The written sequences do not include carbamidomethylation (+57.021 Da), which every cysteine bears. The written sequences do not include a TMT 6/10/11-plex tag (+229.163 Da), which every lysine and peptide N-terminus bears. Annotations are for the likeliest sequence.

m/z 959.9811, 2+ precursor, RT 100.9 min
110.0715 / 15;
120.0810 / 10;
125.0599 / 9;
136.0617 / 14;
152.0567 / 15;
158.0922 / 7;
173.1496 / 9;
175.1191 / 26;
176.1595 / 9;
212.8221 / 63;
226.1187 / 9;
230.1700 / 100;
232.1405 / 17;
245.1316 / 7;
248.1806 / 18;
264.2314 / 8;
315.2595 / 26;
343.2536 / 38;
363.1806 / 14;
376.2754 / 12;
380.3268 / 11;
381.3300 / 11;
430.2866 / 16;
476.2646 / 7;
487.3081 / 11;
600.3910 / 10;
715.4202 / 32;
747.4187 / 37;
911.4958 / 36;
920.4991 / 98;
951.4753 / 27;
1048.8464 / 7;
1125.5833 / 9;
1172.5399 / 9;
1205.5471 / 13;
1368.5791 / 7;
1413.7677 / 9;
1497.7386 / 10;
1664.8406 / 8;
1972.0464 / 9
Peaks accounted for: y1-NH3 at 158.0922; y1 at 175.1191; tag ion at 230.1700; y2 at 232.1405; a1 at 315.2595; b1 at 343.2536; y3 at 363.1806; b2 at 430.2866; y4 at 476.2646; b3 at 487.3081; b4 at 600.3910; b5 at 715.4202; y7 at 747.4187; parent-NH3++ at 951.4753; b8 at 1172.5399
Possible identities:
* ISGLDY[+79.9663]VDSALLMGR: 99%
Calculated monoisotopic mass: 1917.9474 Da | Error: +0.1 ppm | Backbone bonds with an ion: 10 of 14 | Protein: Signal-induced proliferation-associated 1-like protein 2 (SIPA1L2, Q9P2F8) | Organism: Homo sapiens | Order taken from the database: Y6-D8, S9-L11

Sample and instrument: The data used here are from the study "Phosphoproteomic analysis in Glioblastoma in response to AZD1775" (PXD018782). The sample derives from Homo sapiens. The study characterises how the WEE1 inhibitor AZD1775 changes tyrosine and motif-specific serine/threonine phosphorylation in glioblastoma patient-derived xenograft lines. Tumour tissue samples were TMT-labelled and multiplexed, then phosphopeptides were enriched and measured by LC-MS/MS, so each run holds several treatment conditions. The sample: strain: patient-derived xenograft line GBM84; material: glioblastoma xenograft tumour tissue; health: glioblastoma; method: TMT10plex labelling. The peptides result from digestion with trypsin. Acquired with HCD fragmentation.